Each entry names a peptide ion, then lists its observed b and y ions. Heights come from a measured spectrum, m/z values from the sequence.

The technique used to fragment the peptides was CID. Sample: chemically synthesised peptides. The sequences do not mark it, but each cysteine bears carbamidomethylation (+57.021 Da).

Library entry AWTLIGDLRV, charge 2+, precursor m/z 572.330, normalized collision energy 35
258.12   5 [b(2)], 274.19   3 [y(2)]
359.17   5 [b(3)], 387.27   5 [y(3)]
443.77   4 [y(8) 2+], 472.26   8 [b(4)]
502.30   9 [y(4)], 513.79   100 [b(9) 2+]
536.81   5 [y(9) 2+], 559.32   41 [y(5)]
585.34   14 [b(5)], 642.36   5 [b(6)]
672.40   17 [y(6)], 757.39   2 [b(7)]
785.49   7 [y(7)], 870.47   3 [b(8)]
886.54   16 [y(8)], 1026.57   4 [b(9)]

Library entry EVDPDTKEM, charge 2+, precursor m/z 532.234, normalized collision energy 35
150.06   1 [y(1)], 229.12   7 [b(2)]
279.10   6 [y(2)], 344.15   9 [b(3)]
360.67   100 [y(6) 2+], 393.19   1 [b(7) 2+]
407.20   35 [y(3)], 418.18   54 [y(7) 2+]
441.20   2 [b(4)], 457.71   7 [b(8) 2+]
467.71   17 [y(8) 2+], 508.24   17 [y(4)]
556.22   2 [b(5)], 623.27   9 [y(5)]
657.27   2 [b(6)], 720.32   64 [y(6)]
785.37   3 [b(7)], 835.35   47 [y(7)]
914.41   15 [b(8)], 934.42   1 [y(8)]

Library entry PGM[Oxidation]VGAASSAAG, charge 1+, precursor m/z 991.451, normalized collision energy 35
302.12   5 [b(3)], 392.18   1 [y(5)]
401.19   10 [b(4)], 458.21   8 [b(5)]
463.21   2 [y(6)], 529.24   29 [b(6)]
534.25   2 [y(7)], 591.27   25 [y(8)]
600.28   40 [b(7)], 687.31   18 [b(8)]
690.34   6 [y(9)], 774.35   20 [b(9)]
837.38   10 [y(10)], 845.38   57 [b(10)]
894.40   18 [y(11)], 916.42   100 [b(11)]

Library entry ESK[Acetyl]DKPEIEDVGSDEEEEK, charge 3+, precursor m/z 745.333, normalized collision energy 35
276.16   3 [y(2)], 315.66   1 [b(5) 2+]
387.19   3 [b(3)], 389.66   1 [y(6) 2+]
405.20   3 [y(3)], 428.71   2 [b(7) 2+]
461.69   1 [y(8) 2+], 485.25   3 [b(8) 2+]
502.21   3 [b(4)], 511.22   7 [y(9) 2+]
534.24   4 [y(4)], 549.77   5 [b(9) 2+]
568.73   7 [y(10) 2+], 607.28   12 [b(10) 2+]
630.31   5 [b(5)], 633.25   10 [y(11) 2+]
656.82   30 [b(11) 2+], 663.28   9 [y(5)]
685.33   7 [b(12) 2+], 689.80   4 [y(12) 2+]
727.36   38 [b(6)], 728.84   13 [b(13) 2+]
778.31   14 [y(6)], 786.36   4 [b(14) 2+]
802.84   4 [y(14) 2+], 850.88   2 [b(15) 2+]
856.40   1 [b(7)], 865.34   24 [y(7)]
866.89   11 [y(15) 2+], 915.40   3 [b(16) 2+]
922.36   100 [y(8)], 924.41   9 [y(16) 2+]
969.49   2 [b(8)], 979.92   4 [b(17) 2+]
1009.46   3 [y(17) 2+], 1021.43   11 [y(9)]
1044.44   8 [b(18) 2+], 1052.97   2 [y(18) 2+]
1098.53   2 [b(9)], 1136.46   11 [y(10)]
1213.56   3 [b(10)], 1265.50   3 [y(11)]
1312.63   1 [b(11)]

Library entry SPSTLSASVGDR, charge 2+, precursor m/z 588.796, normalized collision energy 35
185.09   2 [b(2)], 272.12   6 [b(3)]
290.15   6 [y(2)], 347.17   12 [y(3)]
373.17   6 [b(4)], 402.71   2 [y(8) 2+]
446.24   15 [y(4)], 486.26   21 [b(5)]
496.75   8 [y(10) 2+], 533.27   33 [y(5)]
545.28   27 [y(11) 2+], 573.29   8 [b(6)]
604.30   35 [y(6)], 644.33   4 [b(7)]
691.34   100 [y(7)], 731.36   2 [b(8)]
804.42   29 [y(8)], 830.43   2 [b(9)]
887.45   31 [b(10)], 905.47   15 [y(9)]
992.50   12 [y(10)], 1002.47   2 [b(11)]

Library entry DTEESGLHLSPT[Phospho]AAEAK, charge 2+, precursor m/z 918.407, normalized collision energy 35
418.23   4 [y(4)], 427.69   1 [y(8) 2+]
475.17   1 [b(4)], 489.27   5 [y(5)]
552.76   1 [y(10) 2+], 619.22   1 [b(6)]
637.81   1 [y(12) 2+], 670.28   3 [y(6)]
681.33   3 [y(13) 2+], 732.30   5 [b(7)]
745.85   1 [y(14) 2+], 767.33   5 [y(7)]
810.37   3 [y(15) 2+], 845.35   1 [b(16) 2+]
854.37   18 [y(8)], 860.89   27 [y(16) 2+]
869.36   100 [b(8)], 967.45   3 [y(9)]
982.45   10 [b(9)], 1069.48   9 [b(10)]
1104.51   5 [y(10)], 1166.53   1 [b(11)]
1274.61   1 [y(12)], 1418.58   1 [b(13)]
1489.62   2 [b(14)], 1618.66   3 [b(15)]
1689.70   1 [b(16)]

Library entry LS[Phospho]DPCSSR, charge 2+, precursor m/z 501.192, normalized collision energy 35
175.12   11 [y(1)], 255.11   2 [y(4) 2+]
262.15   12 [y(2)], 281.09   19 [b(2)]
303.64   36 [y(5) 2+], 349.18   24 [y(3)]
361.15   10 [y(6) 2+], 396.12   32 [b(3)]
493.17   76 [b(4)], 509.21   6 [y(4)]
606.27   100 [y(5)], 653.20   5 [b(5)]
721.29   30 [y(6)], 740.23   1 [b(6)]
827.26   7 [b(7)], 888.29   7 [y(7)]

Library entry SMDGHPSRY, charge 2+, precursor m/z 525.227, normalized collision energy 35
219.08   8 [b(2)], 261.64   2 [y(4) 2+]
264.60   2 [b(5) 2+], 313.12   3 [b(6) 2+]
330.17   18 [y(5) 2+], 334.11   8 [b(3)]
338.18   11 [y(2)], 358.68   100 [y(6) 2+]
391.13   3 [b(4)], 416.19   96 [y(7) 2+]
425.21   13 [y(3)], 434.69   48 [b(8) 2+]
481.71   22 [y(8) 2+], 522.27   6 [y(4)]
625.24   3 [b(6)], 659.33   16 [y(5)]
712.27   3 [b(7)], 716.35   25 [y(6)]
831.37   41 [y(7)]

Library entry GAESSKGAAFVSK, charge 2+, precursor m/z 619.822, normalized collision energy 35
234.14   28 [y(2)], 258.11   4 [b(3)]
333.21   13 [y(3)], 340.19   2 [y(7) 2+]
345.14   4 [b(4)], 404.24   11 [y(8) 2+]
432.17   6 [b(5)], 447.76   6 [y(9) 2+]
453.72   4 [b(10) 2+], 480.28   15 [y(4)]
491.27   45 [y(10) 2+], 503.25   9 [b(11) 2+]
546.77   57 [b(12) 2+], 551.32   23 [y(5)]
555.79   68 [y(11) 2+], 560.27   17 [b(6)]
591.31   45 [y(12) 2+], 679.38   100 [y(7)]
688.33   13 [b(8)], 759.36   40 [b(9)]
807.47   32 [y(8)], 894.50   26 [y(9)]
906.43   26 [b(10)], 981.54   26 [y(10)]
1005.50   49 [b(11)], 1092.53   15 [b(12)]
1110.58   9 [y(11)]